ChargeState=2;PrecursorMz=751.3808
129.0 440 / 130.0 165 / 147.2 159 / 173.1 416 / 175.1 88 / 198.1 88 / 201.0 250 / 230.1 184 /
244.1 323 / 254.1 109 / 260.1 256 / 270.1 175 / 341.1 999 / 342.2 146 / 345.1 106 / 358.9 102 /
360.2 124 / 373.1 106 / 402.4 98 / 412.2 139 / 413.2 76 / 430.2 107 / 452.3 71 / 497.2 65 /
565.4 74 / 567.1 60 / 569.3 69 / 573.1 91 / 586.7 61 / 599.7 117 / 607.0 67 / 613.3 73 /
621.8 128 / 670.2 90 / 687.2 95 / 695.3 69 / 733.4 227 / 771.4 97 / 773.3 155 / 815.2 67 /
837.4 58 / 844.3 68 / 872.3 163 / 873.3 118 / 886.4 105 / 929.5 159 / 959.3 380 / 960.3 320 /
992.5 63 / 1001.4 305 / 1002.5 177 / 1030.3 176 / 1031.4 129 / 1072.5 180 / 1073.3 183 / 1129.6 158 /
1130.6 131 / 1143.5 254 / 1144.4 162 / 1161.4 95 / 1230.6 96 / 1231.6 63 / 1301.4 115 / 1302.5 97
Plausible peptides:
#1 GSDIKDITVCEPPK [leaning]
#2 GSDIKDLTVCEPPK [doubtful]
I/L variants: identical fragment masses.
Annotation (top candidate):
129.0 440 y1-H2O / 130.0 165 none / 147.2 159 y1 / 173.1 416 none / 175.1 88 none / 198.1 88 none / 201.0 250 none / 230.1 184 none /
244.1 323 y2 / 254.1 109 none / 260.1 256 b3 / 270.1 175 none / 341.1 999 y3 / 342.2 146 none / 345.1 106 a4 / 358.9 102 none /
360.2 124 none / 373.1 106 b4 / 402.4 98 none / 412.2 139 none / 413.2 76 none / 430.2 107 none / 452.3 71 y4-H2O / 497.2 65 none /
565.4 74 y10^2 / 567.1 60 none / 569.3 69 none / 573.1 91 y5 / 586.7 61 none / 599.7 117 none / 607.0 67 none / 613.3 73 none /
621.8 128 y11^2 / 670.2 90 none / 687.2 95 none / 695.3 69 none / 733.4 227 none / 771.4 97 none / 773.3 155 y7 / 815.2 67 none /
837.4 58 none / 844.3 68 none / 872.3 163 none / 873.3 118 none / 886.4 105 y8 / 929.5 159 b9 / 959.3 380 none / 960.3 320 none /
992.5 63 none / 1001.4 305 y9 / 1002.5 177 y9 iso1 / 1030.3 176 none / 1031.4 129 none / 1072.5 180 none / 1073.3 183 none / 1129.6 158 y10 /
1130.6 131 y10 iso1 / 1143.5 254 b11-H2O / 1144.4 162 none / 1161.4 95 b11 / 1230.6 96 a12 / 1231.6 63 none / 1301.4 115 none / 1302.5 97 none

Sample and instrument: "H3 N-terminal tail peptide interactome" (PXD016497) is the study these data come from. The sample comes from Xenopus laevis. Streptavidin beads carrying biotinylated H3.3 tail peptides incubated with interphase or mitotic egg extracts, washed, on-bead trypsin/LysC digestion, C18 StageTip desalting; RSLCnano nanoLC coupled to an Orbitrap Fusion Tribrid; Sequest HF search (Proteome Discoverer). Digestion: trypsin. Fragmentation | HCD. Fragments were measured at unit resolution, so match them within 0.5 m/z.